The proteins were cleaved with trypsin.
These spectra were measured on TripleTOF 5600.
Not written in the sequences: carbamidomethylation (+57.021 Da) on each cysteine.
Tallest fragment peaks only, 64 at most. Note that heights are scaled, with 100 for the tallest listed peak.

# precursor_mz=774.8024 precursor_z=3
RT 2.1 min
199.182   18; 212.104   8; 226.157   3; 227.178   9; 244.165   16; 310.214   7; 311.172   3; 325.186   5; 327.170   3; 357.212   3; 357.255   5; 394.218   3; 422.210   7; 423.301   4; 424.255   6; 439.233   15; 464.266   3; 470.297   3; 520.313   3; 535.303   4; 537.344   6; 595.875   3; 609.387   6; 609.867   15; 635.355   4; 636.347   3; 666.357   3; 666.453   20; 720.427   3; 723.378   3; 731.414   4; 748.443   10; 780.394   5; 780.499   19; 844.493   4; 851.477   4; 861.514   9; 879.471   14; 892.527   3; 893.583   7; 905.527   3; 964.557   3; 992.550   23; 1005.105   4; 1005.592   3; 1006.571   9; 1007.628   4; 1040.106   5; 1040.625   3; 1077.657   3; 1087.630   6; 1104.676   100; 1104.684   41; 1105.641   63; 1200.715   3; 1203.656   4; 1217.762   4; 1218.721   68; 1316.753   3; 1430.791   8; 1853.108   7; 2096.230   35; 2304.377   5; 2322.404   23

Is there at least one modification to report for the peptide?
Nope.

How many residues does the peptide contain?
Residues: 23.

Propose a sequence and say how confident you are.
LLSGVTIAHGGVIPNINPVLLPK
Match probability: 0.99

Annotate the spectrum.
244.165 (y2) | 357.255 (y3) | 666.453 (y6) | 780.499 (y7) | 893.583 (y8) | 1007.628 (y9) | 1104.676 (y10) | 1217.762 (y11) | 609.387 (y11++) | 1853.108 (y18) | 1005.105 (y20++) | 2096.230 (y21) | 227.178 (b2) | 470.297 (b5) | 892.527 (b9) | 1006.571 (b11) | 1105.641 (b12) | 1218.721 (b13) | 609.867 (b13++) | 226.157 (y2-H2O) | 1087.630 (b12-H2O) | 1200.715 (b13-H2O) | 199.182 (a2) | 2322.404 (p) | 212.104 (internal PN) | 310.214 (internal VIP) | 311.172 (internal NPV) | 325.186 (internal IPN) | 357.212 (internal LSGV) | 423.301 (internal PVLL) | 424.255 (internal VIPN) | 439.233 (internal PNIN) | 635.355 (internal PNINPV)

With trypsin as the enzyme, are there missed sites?
There are none.

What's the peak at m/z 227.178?
The annotation at m/z 227.178 is b2, which stands for the first 2 residues (LL), charge 1+.

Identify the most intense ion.
m/z 1104.676 is assigned as y10, that is, the last 10 residues (PNINPVLLPK), charge 1+.

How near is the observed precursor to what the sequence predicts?
Error +0.8 ppm vs. calculated m/z 774.8018.